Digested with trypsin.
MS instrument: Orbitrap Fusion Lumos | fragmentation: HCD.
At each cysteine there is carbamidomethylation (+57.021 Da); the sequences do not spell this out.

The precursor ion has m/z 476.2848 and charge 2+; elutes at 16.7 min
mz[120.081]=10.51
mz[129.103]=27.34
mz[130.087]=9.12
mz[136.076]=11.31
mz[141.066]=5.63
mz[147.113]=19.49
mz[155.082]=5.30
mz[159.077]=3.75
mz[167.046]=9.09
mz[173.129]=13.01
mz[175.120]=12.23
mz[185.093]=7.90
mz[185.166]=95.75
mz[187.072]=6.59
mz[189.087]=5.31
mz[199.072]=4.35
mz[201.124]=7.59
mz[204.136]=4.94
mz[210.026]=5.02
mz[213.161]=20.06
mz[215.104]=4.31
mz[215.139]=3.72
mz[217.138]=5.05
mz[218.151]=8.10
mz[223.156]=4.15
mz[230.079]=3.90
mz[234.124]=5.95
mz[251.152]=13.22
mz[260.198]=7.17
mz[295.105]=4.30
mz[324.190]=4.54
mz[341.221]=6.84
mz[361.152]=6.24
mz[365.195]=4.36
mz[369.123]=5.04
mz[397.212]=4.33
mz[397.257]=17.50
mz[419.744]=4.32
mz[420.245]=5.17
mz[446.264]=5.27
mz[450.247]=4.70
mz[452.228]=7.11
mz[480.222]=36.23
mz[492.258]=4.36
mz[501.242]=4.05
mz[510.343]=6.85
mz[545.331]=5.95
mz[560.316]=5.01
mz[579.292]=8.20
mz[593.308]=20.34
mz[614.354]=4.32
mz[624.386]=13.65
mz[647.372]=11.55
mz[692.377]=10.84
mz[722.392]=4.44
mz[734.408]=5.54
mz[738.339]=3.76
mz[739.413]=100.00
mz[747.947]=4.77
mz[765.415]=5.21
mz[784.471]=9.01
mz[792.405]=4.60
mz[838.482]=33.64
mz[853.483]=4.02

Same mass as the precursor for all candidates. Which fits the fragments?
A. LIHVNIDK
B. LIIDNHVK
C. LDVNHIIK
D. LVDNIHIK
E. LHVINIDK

The answer is D. Number of matched b and y ions: 3 for A, 3 for B, 8 for C, 10 for D and 4 for E.

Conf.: confident, 99%
Marked peaks: y6 (739.413), a2 (185.166), int DNIH (480.222), y7 (838.482), y1-H2O (129.103), b2 (213.161), y1 (147.113), y3 (397.257), y5 (624.386), int IH (251.152), b6 (692.377), y1-NH3 (130.087), y2 (260.198), y4 (510.343), y6-NH3 (722.392), int NIH (365.195), y7²⁺ (419.744), int VD (215.104), int IH-CO (223.156), int DN (230.079)